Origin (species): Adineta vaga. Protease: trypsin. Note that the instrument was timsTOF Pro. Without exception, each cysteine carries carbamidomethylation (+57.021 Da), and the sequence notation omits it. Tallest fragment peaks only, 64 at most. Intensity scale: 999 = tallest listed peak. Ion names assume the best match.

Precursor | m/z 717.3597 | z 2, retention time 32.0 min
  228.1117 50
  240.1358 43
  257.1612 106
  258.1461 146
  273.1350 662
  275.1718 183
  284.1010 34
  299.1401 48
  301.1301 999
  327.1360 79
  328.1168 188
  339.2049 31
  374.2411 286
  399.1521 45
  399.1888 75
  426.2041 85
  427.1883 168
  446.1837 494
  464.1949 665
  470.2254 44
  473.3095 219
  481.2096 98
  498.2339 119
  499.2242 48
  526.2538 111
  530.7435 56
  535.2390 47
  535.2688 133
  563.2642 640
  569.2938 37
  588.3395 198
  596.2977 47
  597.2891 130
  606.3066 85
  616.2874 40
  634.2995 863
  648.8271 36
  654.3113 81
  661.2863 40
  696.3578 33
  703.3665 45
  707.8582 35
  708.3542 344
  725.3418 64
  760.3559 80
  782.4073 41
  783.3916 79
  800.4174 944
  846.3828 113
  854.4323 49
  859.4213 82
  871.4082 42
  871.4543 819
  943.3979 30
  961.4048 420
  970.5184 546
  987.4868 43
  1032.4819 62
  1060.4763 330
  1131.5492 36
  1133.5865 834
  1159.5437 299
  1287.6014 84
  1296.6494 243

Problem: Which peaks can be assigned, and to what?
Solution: 301.1301 [b2] | 800.4174 [y7] | 634.2995 [b5] | 1133.5865 [y10] | 871.4543 [y8] | 464.1949 [b3] | 273.1350 [a2] | 563.2642 [b4] | 970.5184 [y9] | 446.1837 [b3-H2O] | 961.4048 [b8] | 708.3542 [parent-H2O++] | 1060.4763 [b9] | 1159.5437 [b10] | 374.2411 [y3] | 1296.6494 [y11] | 473.3095 [y4] | 588.3395 [y5] | 328.1168 [internal PDD] | 275.1718 [y2] | 258.1461 [y2-NH3] | 535.2688 [a4] | 846.3828 [b7] | 526.2538 [internal PDDVV] | 257.1612 [y2-H2O] | 481.2096 [b8++] | 426.2041 [internal YYV] | 606.3066 [a5] | 1287.6014 [b11] | 654.3113 [internal PDDVVQ] | 783.3916 [y7-NH3] | 327.1360 [internal YY] | 1032.4819 [a9] | 530.7435 [b9++] | 854.4323 [y8-NH3] | 299.1401 [internal YY-CO] | 703.3665 [y6] | 399.1521 [internal APDD] | 782.4073 [y7-H2O] | 616.2874 [b5-H2O] | 648.8271 [y11++] | 1131.5492 [a10] | 943.3979 [b8-H2O]

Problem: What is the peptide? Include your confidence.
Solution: HYYVAPDDVVQK - 99%

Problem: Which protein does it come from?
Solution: Phosphoglycerate mutase (EDS130_LOCUS10820, A0A814AYW4, Adineta ricciae), residues 228 to 239; number of other genes with the same peptide: 2.

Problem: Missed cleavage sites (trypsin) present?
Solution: It has none.